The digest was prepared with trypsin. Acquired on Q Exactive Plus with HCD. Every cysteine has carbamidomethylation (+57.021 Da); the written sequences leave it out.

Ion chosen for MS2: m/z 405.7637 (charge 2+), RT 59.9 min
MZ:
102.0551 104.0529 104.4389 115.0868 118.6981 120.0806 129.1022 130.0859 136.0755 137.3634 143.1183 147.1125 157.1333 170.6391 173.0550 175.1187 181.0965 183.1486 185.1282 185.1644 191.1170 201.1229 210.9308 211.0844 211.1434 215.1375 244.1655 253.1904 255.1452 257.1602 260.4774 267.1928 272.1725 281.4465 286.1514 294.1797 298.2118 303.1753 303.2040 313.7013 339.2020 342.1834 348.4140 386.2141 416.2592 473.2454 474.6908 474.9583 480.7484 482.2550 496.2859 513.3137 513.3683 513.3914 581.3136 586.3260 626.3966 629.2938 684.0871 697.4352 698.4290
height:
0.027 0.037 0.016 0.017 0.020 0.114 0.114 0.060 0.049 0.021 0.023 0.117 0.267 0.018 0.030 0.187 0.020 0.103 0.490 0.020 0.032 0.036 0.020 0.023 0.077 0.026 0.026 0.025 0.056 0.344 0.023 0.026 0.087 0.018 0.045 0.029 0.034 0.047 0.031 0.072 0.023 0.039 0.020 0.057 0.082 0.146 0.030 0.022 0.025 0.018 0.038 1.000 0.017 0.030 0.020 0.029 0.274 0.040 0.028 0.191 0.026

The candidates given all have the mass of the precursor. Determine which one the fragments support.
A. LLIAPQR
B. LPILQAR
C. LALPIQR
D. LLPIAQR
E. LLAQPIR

Candidate C: LALPIQR. Matching b and y ions: 3 for A, 3 for B, 10 for C, 3 for D and 5 for E.

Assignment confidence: 0.99
Peak labels: y4 513.3137, b2 185.1282, y4++ 257.1602, y5 626.3966, a2 157.1333, y6 697.4352, y1 175.1187, internal LP-CO 183.1486, y3 416.2592, internal LP 211.1434, y5++ 313.7013, y2 303.1753, y2-NH3 286.1514, y4-NH3 496.2859, b3 298.2118, internal PIQ 339.2020
Apparently also in the isolation window: MPITADLSNPR, charge 3, m/z 405.55; its peaks: y2 272.1725, b3 342.1834, y3 386.2141, y4 473.2454, y5 586.3260, b6 629.2938